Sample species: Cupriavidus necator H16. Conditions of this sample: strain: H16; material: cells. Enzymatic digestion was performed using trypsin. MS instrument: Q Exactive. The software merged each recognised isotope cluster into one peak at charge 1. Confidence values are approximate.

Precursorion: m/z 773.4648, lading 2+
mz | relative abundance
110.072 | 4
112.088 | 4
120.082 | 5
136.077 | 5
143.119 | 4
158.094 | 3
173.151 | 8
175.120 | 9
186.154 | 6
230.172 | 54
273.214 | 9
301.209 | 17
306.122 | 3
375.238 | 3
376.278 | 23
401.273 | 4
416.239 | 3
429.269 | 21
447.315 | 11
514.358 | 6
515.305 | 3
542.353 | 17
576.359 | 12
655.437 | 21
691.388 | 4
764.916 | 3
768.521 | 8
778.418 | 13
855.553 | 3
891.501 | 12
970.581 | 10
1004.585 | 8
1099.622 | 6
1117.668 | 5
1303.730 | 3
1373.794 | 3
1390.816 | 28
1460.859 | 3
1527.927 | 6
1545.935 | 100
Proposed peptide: [+229.1629]-AQLLLSDEAK[+229.1629]
Estimated confidence: high
Competing matches: nothing close
PTMs: a TMT 6/10/11-plex tag on the N-terminus and a TMT 6/10/11-plex tag on K10
Chemical formula: C63[13C]8H122N14[15N]2O21
Error: -1.9 ppm
Bond coverage: 9 of 9
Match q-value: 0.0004
Protein: Chromosome partition protein Smc (smc, Q0KA09)
Residues: 675-684
Organism: Cupriavidus necator
Stretches of unproven order: none
Fragment assignments: 230.172 is cleaved tag, 273.214 is a1, 301.209 is b1, 376.278 is y1, 401.273 is a2, 429.269 is b2, 447.315 is y2, 514.358 is a3, 542.353 is b3, 576.359 is y3, 655.437 is b4, 691.388 is y4, 768.521 is b5, 778.418 is y5, 855.553 is b6, 891.501 is y6, 970.581 is b7, 1004.585 is y7, 1099.622 is b8, 1117.668 is y8, 1545.935 is parent